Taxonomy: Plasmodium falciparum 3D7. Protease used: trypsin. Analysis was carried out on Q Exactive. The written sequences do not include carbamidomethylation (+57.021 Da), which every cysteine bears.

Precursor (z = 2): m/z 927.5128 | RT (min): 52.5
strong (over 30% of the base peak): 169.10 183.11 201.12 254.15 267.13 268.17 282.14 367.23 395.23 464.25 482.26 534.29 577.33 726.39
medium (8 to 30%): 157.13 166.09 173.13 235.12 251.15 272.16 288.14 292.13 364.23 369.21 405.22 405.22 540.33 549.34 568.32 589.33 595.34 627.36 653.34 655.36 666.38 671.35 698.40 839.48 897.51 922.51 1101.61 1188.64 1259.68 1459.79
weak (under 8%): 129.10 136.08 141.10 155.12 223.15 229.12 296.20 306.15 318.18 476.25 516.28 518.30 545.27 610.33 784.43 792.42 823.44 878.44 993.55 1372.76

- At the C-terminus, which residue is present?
  Phenylalanine, symbol F.

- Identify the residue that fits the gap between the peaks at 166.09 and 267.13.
  Gap of 101.04 observed, consistent with residue mass 101.05 for threonine (T).

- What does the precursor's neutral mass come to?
  With 1.00728 as the proton mass, (m/z − 1.00728) × 2 = 1853.011 Da.

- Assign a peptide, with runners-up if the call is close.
  * (-17.03)-QVALSLASGFLLHPAVTF, confident

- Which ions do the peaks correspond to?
  internal PA-CO = 141.10 | y(1) = 166.09 | internal PA = 169.10 | internal LS-CO = 173.13 | a(2) = 183.11 | internal LS = 201.12 | internal LH-CO = 223.15 | internal HP = 235.12 | internal LH = 251.15 | a(3) = 254.15 | y(2) = 267.13 | internal PAV = 268.17 | internal ALS = 272.16 | b(3) = 282.14 | internal SGF = 292.13 | internal HPA = 306.15 | internal GFL = 318.18 | internal LLH = 364.23 | a(4) = 367.23 | internal PAVT = 369.21 | b(4) = 395.23 | internal HPAV = 405.22 | b(5)-H2O = 464.25 | b(5) = 482.26 | y(5)-H2O = 516.28 | y(5) = 534.29 | b(6)-H2O = 577.33 | b(6) = 595.34 | y(6)-H2O = 653.34 | b(7) = 666.38 | y(6) = 671.35 | y(7) = 784.43 | b(9)-H2O = 792.42 | y(8) = 897.51 | y(10) = 1101.61 | y(11) = 1188.64 | y(12) = 1259.68 | y(13) = 1372.76 | y(14) = 1459.79

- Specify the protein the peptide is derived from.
  Protein DJ-1 (PF3D7_0627500, C6KTB1), residues 172 to 189.

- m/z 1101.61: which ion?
  The ion at m/z 1101.61 is y(10), corresponding to the last 10 residues (GFLLHPAVTF), charge 1+.

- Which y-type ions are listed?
  y1, y2, y5, y6, y7, y8, y10, y11, y12, y13 and y14.

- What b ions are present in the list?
  b3, b4, b5, b6 and b7.